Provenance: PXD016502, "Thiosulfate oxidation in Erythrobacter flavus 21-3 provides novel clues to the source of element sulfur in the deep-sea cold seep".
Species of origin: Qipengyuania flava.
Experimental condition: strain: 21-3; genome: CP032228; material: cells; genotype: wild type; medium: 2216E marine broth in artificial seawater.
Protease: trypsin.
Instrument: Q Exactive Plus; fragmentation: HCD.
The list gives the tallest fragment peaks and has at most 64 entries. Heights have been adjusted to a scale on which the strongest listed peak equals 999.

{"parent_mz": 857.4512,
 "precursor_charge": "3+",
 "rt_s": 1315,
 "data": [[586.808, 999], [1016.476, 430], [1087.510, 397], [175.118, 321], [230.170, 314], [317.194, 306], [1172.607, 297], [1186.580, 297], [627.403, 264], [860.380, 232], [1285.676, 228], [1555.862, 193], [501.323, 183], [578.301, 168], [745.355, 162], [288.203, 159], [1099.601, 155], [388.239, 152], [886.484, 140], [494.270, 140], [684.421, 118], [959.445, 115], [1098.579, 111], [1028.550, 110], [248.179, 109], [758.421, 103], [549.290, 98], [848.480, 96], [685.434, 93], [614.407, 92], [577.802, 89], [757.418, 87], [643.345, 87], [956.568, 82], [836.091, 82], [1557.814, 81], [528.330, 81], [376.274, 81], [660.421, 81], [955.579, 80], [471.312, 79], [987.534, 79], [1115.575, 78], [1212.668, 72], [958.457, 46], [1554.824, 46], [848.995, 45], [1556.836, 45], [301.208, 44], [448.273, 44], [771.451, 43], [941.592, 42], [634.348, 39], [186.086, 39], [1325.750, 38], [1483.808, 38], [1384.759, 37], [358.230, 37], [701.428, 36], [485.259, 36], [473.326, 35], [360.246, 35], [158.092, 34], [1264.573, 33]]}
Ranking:
#1 [+229.1629]-QLGVGSDTQGLVVAGVDQNADAAR (confidence 99%)
Mods: a TMT 6/10/11-plex tag on the N-terminus; Molecular formula: C104[13C]4H181N32[15N]O39; Error: +0.7 ppm; Backbone bonds with an ion: 19 of 23; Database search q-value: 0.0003
Fragment assignments:
158.092: y1-NH3
175.118: y1
186.086: int QG
230.170: whole tag
317.194: y3
358.230: b1
471.312: b2
528.330: b3
627.403: b4
684.421: b5
745.355: y7
771.451: b6
860.380: y8
886.484: b7
959.445: y9
987.534: b8
1016.476: y10
1087.510: y11
1098.579: b9-NH3
1115.575: b9
1172.607: b10
1186.580: y12
1285.676: b11
1384.759: b12
1483.808: b13